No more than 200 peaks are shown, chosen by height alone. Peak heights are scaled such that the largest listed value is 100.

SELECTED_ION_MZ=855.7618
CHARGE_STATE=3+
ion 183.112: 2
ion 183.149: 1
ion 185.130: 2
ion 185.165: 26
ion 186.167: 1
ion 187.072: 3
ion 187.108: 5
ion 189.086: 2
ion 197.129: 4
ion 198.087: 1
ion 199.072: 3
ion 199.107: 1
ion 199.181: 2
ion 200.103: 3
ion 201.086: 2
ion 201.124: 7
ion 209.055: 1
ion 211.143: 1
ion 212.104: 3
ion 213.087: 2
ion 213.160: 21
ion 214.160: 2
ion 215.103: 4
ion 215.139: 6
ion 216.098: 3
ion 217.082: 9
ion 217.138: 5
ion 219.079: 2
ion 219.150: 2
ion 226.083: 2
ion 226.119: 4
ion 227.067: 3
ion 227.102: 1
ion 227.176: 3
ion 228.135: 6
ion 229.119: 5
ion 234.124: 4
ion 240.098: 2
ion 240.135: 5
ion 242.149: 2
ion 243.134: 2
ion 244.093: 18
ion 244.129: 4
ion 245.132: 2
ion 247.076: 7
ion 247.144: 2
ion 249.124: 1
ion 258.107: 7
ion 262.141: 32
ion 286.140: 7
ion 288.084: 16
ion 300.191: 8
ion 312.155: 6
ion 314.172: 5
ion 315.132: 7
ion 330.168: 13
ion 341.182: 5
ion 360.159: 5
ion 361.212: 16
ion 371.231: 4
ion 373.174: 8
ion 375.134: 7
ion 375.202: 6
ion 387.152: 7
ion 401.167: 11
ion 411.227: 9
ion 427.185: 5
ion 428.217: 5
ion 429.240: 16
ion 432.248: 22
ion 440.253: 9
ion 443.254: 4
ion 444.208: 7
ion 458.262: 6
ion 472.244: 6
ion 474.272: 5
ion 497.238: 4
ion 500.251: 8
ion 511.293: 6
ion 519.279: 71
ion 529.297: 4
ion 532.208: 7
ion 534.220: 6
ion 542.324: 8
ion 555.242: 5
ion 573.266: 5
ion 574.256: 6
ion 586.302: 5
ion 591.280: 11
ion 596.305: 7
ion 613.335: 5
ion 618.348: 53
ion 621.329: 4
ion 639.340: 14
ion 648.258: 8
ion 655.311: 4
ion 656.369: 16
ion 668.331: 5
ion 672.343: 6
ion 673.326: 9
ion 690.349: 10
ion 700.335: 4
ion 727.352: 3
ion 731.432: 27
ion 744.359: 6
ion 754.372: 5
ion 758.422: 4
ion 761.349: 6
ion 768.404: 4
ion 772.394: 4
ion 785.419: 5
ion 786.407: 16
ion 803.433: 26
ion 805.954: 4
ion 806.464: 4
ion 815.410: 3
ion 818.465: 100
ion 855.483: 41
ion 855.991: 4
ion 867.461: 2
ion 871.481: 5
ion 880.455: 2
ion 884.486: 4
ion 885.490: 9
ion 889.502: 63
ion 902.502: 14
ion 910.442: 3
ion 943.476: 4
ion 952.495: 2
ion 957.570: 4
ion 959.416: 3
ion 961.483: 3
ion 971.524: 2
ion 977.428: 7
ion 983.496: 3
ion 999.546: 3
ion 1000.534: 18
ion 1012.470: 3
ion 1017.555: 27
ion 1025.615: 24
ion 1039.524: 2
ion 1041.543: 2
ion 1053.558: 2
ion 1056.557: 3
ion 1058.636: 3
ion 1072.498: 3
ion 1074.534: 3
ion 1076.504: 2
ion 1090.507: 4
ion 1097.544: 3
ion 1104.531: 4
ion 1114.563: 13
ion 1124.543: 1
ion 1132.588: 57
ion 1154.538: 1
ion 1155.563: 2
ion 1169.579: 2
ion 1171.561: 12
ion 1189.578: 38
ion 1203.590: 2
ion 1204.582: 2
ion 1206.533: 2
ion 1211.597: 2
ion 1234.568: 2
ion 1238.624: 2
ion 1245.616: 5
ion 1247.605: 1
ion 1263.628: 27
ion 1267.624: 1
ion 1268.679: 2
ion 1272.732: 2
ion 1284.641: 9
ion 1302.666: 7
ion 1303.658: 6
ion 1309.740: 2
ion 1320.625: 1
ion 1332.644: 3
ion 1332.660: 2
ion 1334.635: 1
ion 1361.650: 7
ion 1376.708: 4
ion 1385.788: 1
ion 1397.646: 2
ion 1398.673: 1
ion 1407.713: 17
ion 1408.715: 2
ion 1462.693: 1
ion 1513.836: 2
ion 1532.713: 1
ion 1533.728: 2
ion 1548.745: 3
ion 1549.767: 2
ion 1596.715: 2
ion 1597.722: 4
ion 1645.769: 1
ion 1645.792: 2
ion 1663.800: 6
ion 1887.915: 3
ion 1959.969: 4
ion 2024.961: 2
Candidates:
- LVSELNFVDGDLMDQASLVSAVDK	high
Mods: none | Formula: C111H181N27O40S | Error: -1.7 ppm | Backbone bonds with an ion: 19 of 23 | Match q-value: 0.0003 | Source protein: GDP-mannose 4,6-dehydratase (gmd, A0ABY3YSY1) | Stretches of unproven order: L1-V2, D9-D11, D23-K24
Fragment assignments:
- 183.112: SL-H2O internal
- 185.165: a2
- 186.167: a2 13C
- 187.108: VS internal
- 189.086: SE-CO internal
- 199.072: SE-H2O internal
- 200.103: QA internal
- 201.124: SL internal
- 213.160: b2
- 215.103: VD internal
- 215.139: EL-CO internal
- 216.098: DQ-CO internal
- 217.082: SE internal
- 217.138: LM-CO internal
- 219.079: MD-CO internal
- 219.150: FV-CO internal
- 228.135: LN internal
- 229.119: DL internal
- 243.134: EL internal
- 244.093: DQ internal
- 244.129: y2-H2O
- 245.132: LM internal
- 247.076: MD internal
- 247.144: FV internal
- 262.141: y2
- 286.140: GDL internal
- 288.084: DGD internal
- 300.191: b3
- 312.155: SEL-H2O internal
- 315.132: DQA internal
- 330.168: SEL internal
- 360.159: DLM internal
- 361.212: y3
- 371.231: ASLV internal
- 373.174: SAVD internal
- 375.134: MDQ internal
- 375.202: LNF internal
- 387.152: VDGD internal
- 401.167: DGDL internal
- 411.227: b4-H2O
- 429.240: b4
- 432.248: y4
- 444.208: SELN internal
- 474.272: LNFV internal
- 519.279: y5
- 542.324: b5
- 618.348: y6
- 639.340: b6-NH3
- 656.369: b6
- 731.432: y7
- 785.419: b7-H2O
- 786.407: b7-NH3
- 803.433: b7
- 818.465: y8
- 884.486: b8-H2O
- 889.502: y9
- 902.502: b8
- 999.546: y10-H2O
- 1000.534: y10-NH3
- 1017.555: y10
- 1124.543: y21-H2O++
- 1132.588: y11
- 1171.561: b11-H2O
- 1189.578: b11
- 1245.616: y12-H2O
- 1263.628: y12
- 1284.641: b12-H2O
- 1302.666: b12
- 1303.658: b12 13C
- 1376.708: y13
- 1548.745: b14
- 1645.769: y16-H2O
- 1663.800: y16

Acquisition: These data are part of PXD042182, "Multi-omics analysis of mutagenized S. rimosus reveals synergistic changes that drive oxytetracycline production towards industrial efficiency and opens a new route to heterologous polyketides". The sample was taken from Streptomyces rimosus subsp. rimosus. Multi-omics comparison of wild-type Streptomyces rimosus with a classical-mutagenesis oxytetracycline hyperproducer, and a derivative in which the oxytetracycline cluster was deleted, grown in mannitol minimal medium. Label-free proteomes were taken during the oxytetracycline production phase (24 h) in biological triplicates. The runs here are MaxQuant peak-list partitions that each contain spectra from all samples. Protein digestion was performed with trypsin. Instrument used: Q Exactive HF. Processing: isotope clusters collapsed and converted to charge 1; other peaks left as measured.